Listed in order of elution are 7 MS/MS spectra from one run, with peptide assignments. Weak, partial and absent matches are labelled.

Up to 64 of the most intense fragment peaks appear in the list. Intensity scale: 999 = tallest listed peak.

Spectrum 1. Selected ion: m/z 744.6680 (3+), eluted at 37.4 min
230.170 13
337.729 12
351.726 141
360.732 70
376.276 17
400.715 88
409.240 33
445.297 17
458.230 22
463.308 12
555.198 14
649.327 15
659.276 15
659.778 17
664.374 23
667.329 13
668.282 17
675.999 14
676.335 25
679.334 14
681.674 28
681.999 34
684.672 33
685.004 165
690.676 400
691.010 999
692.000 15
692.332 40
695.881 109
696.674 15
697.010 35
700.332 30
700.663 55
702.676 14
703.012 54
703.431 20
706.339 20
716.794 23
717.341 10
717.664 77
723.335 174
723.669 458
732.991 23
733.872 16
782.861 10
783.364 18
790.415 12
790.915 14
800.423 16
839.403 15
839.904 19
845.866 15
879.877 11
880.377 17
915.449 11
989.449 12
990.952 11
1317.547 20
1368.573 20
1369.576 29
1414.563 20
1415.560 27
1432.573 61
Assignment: (+42.01)-M(+15.99)NNHIC(+57.02)AFRDDT(+79.97)RSK(+229.16) - likely; alternatively (+42.01)-M(+15.99)NNHIC(+57.02)AFRDDTRS(+79.97)K(+229.16) - long shot
From protein: Palmitoyltransferase (PF3D7_1121000, Q8IIF7)
Annotation under the best match: whole tag (230.170) | y4-H3PO4++ (351.726) | y1 (376.276) | y4++ (400.715) | y5-H3PO4++ (409.240) | y2-H2O (445.297) | y5++ (458.230) | y2 (463.308) | b4 (555.198) | b10++ (659.276) | b10++ M+1 (659.778) | y8++ (667.329) | b5 (668.282) | b11++ (716.794) | precursor-CH4SO+++ (723.335) | y10-H3PO4++ (733.872) | y10++ (782.861) | y10++ M+1 (783.364) | y11-H3PO4++ (790.415) | y11-H3PO4++ M+1 (790.915) | y4 (800.423) | y11++ (839.403) | y11++ M+1 (839.904) | b14-H3PO4++ (879.877) | b14-H3PO4++ M+1 (880.377) | y5 (915.449) | b10 (1317.547) | b11-CH4SO (1368.573) | b11-CH4SO M+1 (1369.576) | b11-H2O (1414.563) | b11-H2O M+1 (1415.560) | b11 (1432.573)

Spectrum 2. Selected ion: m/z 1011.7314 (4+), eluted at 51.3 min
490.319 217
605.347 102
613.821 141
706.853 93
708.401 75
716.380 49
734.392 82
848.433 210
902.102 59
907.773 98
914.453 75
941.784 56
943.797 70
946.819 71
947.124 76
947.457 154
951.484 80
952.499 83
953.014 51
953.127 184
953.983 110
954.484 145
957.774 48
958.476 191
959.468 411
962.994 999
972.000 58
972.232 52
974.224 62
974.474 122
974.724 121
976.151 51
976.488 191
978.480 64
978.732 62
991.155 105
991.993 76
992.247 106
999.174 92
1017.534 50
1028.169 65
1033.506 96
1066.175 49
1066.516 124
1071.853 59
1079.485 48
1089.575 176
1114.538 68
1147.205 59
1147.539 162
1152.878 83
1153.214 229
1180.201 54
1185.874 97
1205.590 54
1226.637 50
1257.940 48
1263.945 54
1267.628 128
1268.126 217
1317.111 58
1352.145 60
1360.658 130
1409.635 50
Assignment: (+229.16)-NNLHNENAS(+79.97)NK(+229.16)LNENTGNDADHIQNEDNK(+229.16) - likely; alternatively (+229.16)-NNLHNENASNK(+229.16)LNENT(+79.97)GNDADHIQNEDNK(+229.16) - long shot
From protein: Ubiquitin-like protein, putative (PF3D7_0922100, Q8I2T2)
Annotation under the best match: y2 (490.319) | y3 (605.347) | y8++ (613.821) | y10++ (706.853) | b4 (708.401) | y4-H2O (716.380) | y4 (734.392) | y5 (848.433) | y20+++ (914.453) | b6 (951.484) | y6-H2O (958.476) | y6-NH3 (959.468) | y6 (976.488) | b24+++ (1066.175) | b24+++ M+1 (1066.516) | y7 (1089.575) | b15-NH3++ (1114.538) | b26+++ (1147.205) | b26+++ M+1 (1147.539) | b9-H3PO4 (1205.590) | y8 (1226.637) | b19-H3PO4++ (1267.628) | b19-H3PO4++ M+1 (1268.126) | b20++ (1352.145) | b21-H3PO4++ (1360.658) | b21++ (1409.635)

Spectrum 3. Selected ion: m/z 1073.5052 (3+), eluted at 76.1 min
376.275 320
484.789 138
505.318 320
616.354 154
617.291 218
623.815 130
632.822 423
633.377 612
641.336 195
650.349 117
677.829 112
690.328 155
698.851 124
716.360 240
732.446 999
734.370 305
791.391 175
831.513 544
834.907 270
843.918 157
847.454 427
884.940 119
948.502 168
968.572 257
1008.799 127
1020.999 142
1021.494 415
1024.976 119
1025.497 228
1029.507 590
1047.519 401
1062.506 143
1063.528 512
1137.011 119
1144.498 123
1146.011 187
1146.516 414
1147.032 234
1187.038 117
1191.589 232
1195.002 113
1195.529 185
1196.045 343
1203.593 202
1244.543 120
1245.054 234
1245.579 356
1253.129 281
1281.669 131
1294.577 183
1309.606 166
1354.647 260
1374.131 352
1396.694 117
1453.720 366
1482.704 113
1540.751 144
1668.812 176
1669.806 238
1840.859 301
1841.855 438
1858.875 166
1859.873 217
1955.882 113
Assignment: (+229.16)-C(+57.02)GSTVITDQYVSGQDNS(+79.97)EHVVQEK(+229.16) - toss-up; alternatively (+229.16)-C(+57.02)GSTVITDQYVS(+79.97)GQDNSEHVVQEK(+229.16) - toss-up
From protein: DNA/RNA-binding protein ALBA1 (ALBA1, Q8IAX8)
Annotation under the best match: y1 (376.275) | y6++ (484.789) | y2 (505.318) | y3-NH3 (616.354) | b4-H2O (617.291) | y3 (633.377) | b5-H2O (716.360) | y4 (732.446) | b5 (734.370) | y5 (831.513) | b6 (847.454) | b7 (948.502) | y6 (968.572) | y16-H3PO4++ (1029.507) | b8 (1063.528) | b9 (1191.589) | b10 (1354.647) | b11 (1453.720) | b12 (1540.751) | b15 (1840.859) | b15 M+1 (1841.855)

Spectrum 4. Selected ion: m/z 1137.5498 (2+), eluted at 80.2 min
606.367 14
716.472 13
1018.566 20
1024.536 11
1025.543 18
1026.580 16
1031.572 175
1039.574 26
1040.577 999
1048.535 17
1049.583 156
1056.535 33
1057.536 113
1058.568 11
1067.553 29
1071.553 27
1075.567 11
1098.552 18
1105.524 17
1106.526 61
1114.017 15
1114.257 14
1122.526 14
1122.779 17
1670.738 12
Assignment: (+229.16)-K(+229.16)ES(+79.97)FS(+79.97)INEDETK(+229.16) - toss-up
Annotation: y3 (606.367) | b2 (716.472)

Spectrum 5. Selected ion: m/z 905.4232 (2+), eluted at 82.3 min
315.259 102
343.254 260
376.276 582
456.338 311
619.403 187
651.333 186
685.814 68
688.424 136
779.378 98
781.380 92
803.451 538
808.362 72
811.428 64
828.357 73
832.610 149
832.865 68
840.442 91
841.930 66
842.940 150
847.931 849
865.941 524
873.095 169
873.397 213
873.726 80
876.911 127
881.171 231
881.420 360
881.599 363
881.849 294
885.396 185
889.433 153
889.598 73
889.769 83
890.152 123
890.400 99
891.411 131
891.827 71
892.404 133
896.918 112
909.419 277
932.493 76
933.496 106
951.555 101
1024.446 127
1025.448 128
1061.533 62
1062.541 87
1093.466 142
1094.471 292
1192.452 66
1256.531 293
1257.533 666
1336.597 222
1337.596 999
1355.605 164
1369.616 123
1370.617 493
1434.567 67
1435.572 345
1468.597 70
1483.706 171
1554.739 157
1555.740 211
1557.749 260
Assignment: (+229.16)-LIYS(+79.97)DEEC(+57.02)DK(+229.16) - near certain
Precursor error: +0.5 ppm | From protein: WD repeat-containing protein, putative (PF3D7_0321800, O97292)
Annotation: a1 (315.259) | b1 (343.254) | y1 (376.276) | b2 (456.338) | b3 (619.403) | y3 (651.333) | b4-H3PO4 (688.424) | b5-H3PO4 (803.451) | y5-H2O (891.411) | precursor-NH3++ (896.918) | y5 (909.419) | b6-H3PO4 (932.493) | y6 (1024.446) | y6 M+1 (1025.448) | b7-H3PO4 (1061.533) | y7-H3PO4 (1093.466) | y8-H3PO4 (1256.531) | b9-H3PO4 (1336.597) | y9-H3PO4 (1369.616) | b9 (1434.567)

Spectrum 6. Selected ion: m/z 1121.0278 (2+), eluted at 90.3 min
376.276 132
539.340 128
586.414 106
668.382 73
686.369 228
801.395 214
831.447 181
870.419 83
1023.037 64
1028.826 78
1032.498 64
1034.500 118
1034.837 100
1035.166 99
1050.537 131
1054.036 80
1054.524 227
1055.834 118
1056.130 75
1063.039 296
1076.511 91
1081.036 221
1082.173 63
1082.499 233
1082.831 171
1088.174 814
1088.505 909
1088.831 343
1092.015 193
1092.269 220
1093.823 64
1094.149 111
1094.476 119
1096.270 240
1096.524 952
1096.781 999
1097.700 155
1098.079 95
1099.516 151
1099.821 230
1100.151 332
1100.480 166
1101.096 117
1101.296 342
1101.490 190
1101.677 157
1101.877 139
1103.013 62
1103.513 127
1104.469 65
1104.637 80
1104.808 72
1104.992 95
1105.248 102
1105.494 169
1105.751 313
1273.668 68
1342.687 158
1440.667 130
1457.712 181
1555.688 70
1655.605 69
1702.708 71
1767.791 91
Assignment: (+229.16)-LNNDDS(+79.97)NNTIYEYK(+229.16) - very likely
Precursor error: +0.3 ppm | From protein: DNA mismatch repair protein PMS1, putative (PF3D7_0726300, Q8IBJ3)
Annotation: y1 (376.276) | y2 (539.340) | y3 (668.382) | b4 (686.369) | b5 (801.395) | y4 (831.447) | b6-H3PO4 (870.419) | y8 (1273.668) | y9-H3PO4 (1342.687) | y9 (1440.667) | y10-H3PO4 (1457.712) | y10 (1555.688) | b12 (1702.708) | b13-H3PO4 (1767.791)

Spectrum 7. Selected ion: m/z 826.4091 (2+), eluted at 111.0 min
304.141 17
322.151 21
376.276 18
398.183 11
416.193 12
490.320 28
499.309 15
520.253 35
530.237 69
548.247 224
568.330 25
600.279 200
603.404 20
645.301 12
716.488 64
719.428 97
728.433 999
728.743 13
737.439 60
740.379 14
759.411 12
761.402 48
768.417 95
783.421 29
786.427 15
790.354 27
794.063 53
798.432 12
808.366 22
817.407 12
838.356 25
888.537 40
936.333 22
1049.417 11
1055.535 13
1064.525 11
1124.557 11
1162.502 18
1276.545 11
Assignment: (+229.16)-SIS(+79.97)S(+79.97)GDLLNK(+229.16) - likely; alternatively (+229.16)-S(+79.97)ISS(+79.97)GDLLNK(+229.16) - long shot
From protein: Uncharacterized protein (PF3D7_0924400, Q8I2R3)
Annotation under the best match: y1 (376.276) | y2 (490.320) | b3-H3PO4 (499.309) | y3 (603.404) | y4 (716.488) | precursor-H2O++ (817.407) | b6-H3PO4 (838.356) | y6 (888.537) | b6 (936.333) | b7 (1049.417) | y7 (1055.535) | b8-H3PO4 (1064.525) | y8-H3PO4 (1124.557) | b8 (1162.502) | b9 (1276.545)

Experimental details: The sample was prepared from Plasmodium falciparum 3D7. Saponin-lysed schizont pellets, urea lysis, LysC/trypsin digestion, TMT10plex labelling and pooling, SMOAC (TiO2 then Fe-NTA) phosphopeptide enrichment, basic reversed-phase fractionation; Orbitrap Eclipse with HCD MS2 or SPS-MS3 acquisition. Conditions of this sample: strain: 3D7 DiCre PP7-HA:loxP; material: schizonts (saponin-lysed parasite pellet); medium: RPMI 1640 with Albumax II in human erythrocytes; extract: SMOAC phosphopeptide enrichment, basic reversed-phase fractionation; tmt channels: vehicle (DMSO) vs rapamycin-induced PP7 disruption, 5 each; fraction: fraction 4. Protein cleavage by trypsin. Data were collected with CID fragmentation on Orbitrap Eclipse.